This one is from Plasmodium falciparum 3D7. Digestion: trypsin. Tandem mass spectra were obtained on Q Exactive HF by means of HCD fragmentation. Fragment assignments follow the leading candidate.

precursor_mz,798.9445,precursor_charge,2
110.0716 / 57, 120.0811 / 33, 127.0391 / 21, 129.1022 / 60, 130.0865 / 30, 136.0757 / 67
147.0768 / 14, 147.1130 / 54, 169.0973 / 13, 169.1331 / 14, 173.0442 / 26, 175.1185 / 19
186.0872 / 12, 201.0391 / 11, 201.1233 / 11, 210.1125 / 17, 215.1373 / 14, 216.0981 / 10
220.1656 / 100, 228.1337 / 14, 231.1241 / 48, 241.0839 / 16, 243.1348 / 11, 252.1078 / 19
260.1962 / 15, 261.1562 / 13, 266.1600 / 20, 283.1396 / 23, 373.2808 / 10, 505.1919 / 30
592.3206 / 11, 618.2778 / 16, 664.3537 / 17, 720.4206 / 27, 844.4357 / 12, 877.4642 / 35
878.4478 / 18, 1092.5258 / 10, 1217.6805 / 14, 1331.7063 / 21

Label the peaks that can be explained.
147.11 = y1 +K, 260.20 = y2 +L, 373.28 = y3 +L, 877.46 = y7, 1217.68 = y10 +LNL, 1331.71 = y11 +N, 266.16 = b2 +KH, 720.42 = b6, 129.10 = y1-18, 130.09 = y1-17, 505.19 = internal PYED, 618.28 = internal PYEDL, 110.07 = imm. H, 136.08 = imm. Y

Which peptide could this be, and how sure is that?
KHNLNLPYEDLLK (99%)

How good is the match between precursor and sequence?
The theoretical value, m/z 798.9408, yields a relative error of +4.6 ppm.

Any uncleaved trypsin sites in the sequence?
1 (after K1).